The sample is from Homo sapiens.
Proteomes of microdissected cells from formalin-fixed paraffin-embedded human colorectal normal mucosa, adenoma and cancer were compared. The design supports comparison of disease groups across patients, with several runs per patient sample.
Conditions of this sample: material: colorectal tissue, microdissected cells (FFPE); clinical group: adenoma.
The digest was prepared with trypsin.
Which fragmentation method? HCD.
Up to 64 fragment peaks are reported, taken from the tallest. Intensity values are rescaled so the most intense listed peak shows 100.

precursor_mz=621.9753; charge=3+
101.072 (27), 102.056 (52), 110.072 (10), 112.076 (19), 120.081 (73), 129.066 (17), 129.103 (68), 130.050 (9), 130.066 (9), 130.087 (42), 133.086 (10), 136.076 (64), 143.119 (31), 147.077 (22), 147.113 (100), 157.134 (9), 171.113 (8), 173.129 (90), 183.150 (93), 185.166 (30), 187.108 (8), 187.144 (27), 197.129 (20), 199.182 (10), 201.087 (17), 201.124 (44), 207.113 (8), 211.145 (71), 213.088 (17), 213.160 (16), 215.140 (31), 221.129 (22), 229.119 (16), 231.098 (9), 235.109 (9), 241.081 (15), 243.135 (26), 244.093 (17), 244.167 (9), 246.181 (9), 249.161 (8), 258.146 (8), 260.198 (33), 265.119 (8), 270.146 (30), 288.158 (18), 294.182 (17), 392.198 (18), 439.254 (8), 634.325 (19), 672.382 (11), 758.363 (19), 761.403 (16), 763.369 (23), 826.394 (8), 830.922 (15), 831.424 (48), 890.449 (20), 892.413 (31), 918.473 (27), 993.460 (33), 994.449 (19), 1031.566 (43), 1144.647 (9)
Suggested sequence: SSLLDQNLTEEEINMK
P(correct): 0.98
Lower-ranked matches: none found
Modified residues: none
Theoretical neutral mass: 1862.8932 Da
Protein: Dystonin (DST, Q03001)
Position in protein: 591-606
Precursor neutral mass: 1862.904 Da
Order taken from the database: S1-L3, L4-L8, E12-I13, N14-M15
Labelled peaks:
y1: 147.113
y3: 392.198
y5: 634.325
y6: 763.369
y7: 892.413
y8: 993.460
b3: 288.158
y1-H2O: 129.103
y1-NH3: 130.087
b3-H2O: 270.146
a2: 147.077
imm(Q): 101.072
imm(E): 102.056